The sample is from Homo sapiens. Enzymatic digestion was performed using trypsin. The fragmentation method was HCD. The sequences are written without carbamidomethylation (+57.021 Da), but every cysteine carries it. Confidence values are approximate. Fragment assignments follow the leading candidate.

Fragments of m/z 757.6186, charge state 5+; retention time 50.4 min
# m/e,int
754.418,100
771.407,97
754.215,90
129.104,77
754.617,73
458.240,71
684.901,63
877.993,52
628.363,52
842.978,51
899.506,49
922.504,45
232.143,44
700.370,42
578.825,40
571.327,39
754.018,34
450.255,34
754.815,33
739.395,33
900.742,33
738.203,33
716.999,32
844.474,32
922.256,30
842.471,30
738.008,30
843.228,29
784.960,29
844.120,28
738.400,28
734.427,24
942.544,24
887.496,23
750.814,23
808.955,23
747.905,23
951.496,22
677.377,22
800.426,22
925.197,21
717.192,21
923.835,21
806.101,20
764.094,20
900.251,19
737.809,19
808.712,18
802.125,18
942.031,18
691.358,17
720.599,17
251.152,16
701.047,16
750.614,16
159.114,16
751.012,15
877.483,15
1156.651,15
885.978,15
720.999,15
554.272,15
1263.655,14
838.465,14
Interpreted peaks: 232.14 (y(2) +GR), 458.24 (y(4) +PE), 571.33 (y(5) +L), 700.37 (y(6) +E), 771.41 (y(7) +A), 899.51 (y(8) +K), 450.26 (y(8)^2), 1156.65 (y(11) +GTV), 578.83 (y(11)^2), 628.36 (y(12)^2 +V), 684.90 (y(13)^2 +I), 734.43 (y(14)^2 +V), 784.96 (y(15)^2 +T), 842.47 (y(16)^2 +D), 877.99 (y(17)^2 +A), 942.03 (y(18)^2 +K), 764.09 (y(21)^3 +YIM), 844.47 (y(23)^3 +KI), 887.50 (y(24)^3 +E), 925.20 (y(25)^3 +I), 737.81 (y(33)^5), 691.36 (b(12)^2), 747.91 (b(13)^2 +I), 885.98 (b(15)^2 +YI), 951.50 (b(16)^2 +M), 677.38 (b(17)^3 +K), 701.05 (b(18)^3 +A), 739.40 (b(19)^3 +D), 806.10 (b(21)^3 +TV), 554.27 (b(10)-NH3^2), 877.48 (b(15)-NH3^2), 159.11 (a(2)), 754.02 (prec-H2O^5), 754.22 (prec-NH3^5), 738.01 (y(33)^5 iso1), 738.20 (y(33)^5 iso2), 738.40 (y(33)^5 iso3), 754.42 (prec-NH3^5 iso1), 754.62 (prec-NH3^5 iso2), 754.82 (prec-NH3^5 iso3), 842.98 (y(16)^2 iso1)
Match: VSTEHTNNKIEKIYIMKADTVIVGTVKAELPEGR
Reliability: confident, 99%
Alternatives: none in contention
Formula: C166H279N45O53S
Calculated mass: 3783.0241 Da
Error: +8.6 ppm
Protein match: Tumor necrosis factor receptor superfamily member 8 (TNFRSF8, P28908)
Position in protein: 505-538
Protein's organism: Homo sapiens
Observed mass: 3783.057 Da
Residues the ladder does not order: S2-K9, Y14-I15, G24-V26, P31-E32, G33-R34